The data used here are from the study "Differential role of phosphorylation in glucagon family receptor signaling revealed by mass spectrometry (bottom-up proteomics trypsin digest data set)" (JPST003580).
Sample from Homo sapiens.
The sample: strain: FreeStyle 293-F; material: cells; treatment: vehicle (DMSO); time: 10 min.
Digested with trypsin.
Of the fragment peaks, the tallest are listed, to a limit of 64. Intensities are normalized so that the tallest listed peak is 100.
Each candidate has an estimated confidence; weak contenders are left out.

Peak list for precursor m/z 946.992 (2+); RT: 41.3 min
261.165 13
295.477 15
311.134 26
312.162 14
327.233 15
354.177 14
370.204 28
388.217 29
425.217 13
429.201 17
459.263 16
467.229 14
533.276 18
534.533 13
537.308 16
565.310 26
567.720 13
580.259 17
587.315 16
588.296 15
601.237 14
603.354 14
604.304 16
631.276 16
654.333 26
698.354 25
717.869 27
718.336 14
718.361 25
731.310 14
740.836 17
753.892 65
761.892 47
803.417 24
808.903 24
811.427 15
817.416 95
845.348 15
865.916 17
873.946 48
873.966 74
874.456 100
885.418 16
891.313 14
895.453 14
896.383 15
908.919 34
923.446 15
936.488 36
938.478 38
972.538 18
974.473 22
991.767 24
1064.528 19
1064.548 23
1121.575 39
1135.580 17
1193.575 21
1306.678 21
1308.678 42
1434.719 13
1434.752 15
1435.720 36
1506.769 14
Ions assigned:
1193.575 y9
1306.678 y10
1434.719 y11
717.869 y11++
459.263 b5
587.315 b6
974.473 b9
873.946 b15++
588.296 y9-H2O++
938.478 p-NH3++
Shortlist:
#1 SVSGKQIC(cam)NLK(cam)C(cam)SNLK, 30%
Observed mass: 1891.969 Da